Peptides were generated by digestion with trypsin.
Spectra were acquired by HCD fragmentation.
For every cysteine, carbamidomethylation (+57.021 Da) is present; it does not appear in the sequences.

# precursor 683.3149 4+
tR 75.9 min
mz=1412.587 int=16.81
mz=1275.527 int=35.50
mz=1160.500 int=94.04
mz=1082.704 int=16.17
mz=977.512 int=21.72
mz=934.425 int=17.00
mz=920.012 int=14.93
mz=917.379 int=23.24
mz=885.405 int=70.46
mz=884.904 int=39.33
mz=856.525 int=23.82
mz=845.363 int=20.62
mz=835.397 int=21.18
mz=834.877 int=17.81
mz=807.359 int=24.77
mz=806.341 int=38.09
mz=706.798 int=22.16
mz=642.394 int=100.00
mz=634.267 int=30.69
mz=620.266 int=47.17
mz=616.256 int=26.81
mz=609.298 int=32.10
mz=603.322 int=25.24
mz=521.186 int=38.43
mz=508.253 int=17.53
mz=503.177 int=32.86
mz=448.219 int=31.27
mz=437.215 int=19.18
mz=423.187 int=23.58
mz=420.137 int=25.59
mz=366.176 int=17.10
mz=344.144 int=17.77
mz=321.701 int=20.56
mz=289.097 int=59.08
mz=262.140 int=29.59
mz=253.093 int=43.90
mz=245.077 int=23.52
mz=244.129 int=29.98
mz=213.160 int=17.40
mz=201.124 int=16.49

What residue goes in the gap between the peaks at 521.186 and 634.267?
The residue mass of leucine or isoleucine (L/I) is 113.084, which matches the gap of 113.081.

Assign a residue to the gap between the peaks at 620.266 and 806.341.
A residue mass of 186.079, that of tryptophan (W), matches the observed gap of 186.075.

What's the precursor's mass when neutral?
A neutral mass of 2729.230 Da follows from (m/z − 1.00728) × 4.

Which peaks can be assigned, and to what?
int(TV) at 201.124, y2-H2O at 244.129, int(HD) at 253.093, y2 at 262.140, b2 at 289.097, int(LHD) at 366.176, b3 at 420.137, int(ALHD) at 437.215, y3 at 448.219, b4-H2O at 503.177, b4 at 521.186, b5-H2O at 616.256, y5 at 620.266, b5 at 634.267, y11 2+ at 706.798, y6 at 806.341, b7-H2O at 845.363, y15 2+ at 884.904, y15 2+ M+1 at 885.405, y7-NH3 at 917.379, y16 2+ at 934.425, y9 at 1160.500, y10 at 1275.527, y11 at 1412.587

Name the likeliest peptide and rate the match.
1) CQMTLQTVTAALHDPEQWGDWDK | 0.99

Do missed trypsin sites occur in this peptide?
No site was missed.

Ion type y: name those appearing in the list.
y2, y3, y5, y6, y9, y10, y11, y15 and y16.